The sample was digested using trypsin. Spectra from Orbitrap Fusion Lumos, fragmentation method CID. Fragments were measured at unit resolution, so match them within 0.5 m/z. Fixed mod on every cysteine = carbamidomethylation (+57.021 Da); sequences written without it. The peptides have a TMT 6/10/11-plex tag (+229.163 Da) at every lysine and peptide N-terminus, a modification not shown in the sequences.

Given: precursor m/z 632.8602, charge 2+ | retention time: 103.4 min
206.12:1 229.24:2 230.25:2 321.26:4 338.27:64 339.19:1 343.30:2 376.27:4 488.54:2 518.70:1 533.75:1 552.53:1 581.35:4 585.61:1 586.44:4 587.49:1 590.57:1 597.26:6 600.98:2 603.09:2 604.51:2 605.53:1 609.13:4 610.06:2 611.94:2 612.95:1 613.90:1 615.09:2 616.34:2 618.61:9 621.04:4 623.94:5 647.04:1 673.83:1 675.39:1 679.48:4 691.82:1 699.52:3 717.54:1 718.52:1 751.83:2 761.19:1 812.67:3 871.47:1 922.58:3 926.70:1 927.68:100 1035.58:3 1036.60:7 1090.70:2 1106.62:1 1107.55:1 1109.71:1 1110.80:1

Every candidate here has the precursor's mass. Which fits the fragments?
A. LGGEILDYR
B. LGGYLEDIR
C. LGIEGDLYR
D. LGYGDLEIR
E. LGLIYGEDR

A
Matched ions (b and y): 9 for A, 3 for B, 7 for C, 3 for D and 4 for E.

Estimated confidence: secure
Fragment assignments:
321.26 → y2-NH3
338.27 → y2
586.44 → b4
587.49 → b4 13C
623.94 → prec-H2O^2
679.48 → y5
699.52 → b5
812.67 → b6
922.58 → y8
927.68 → b7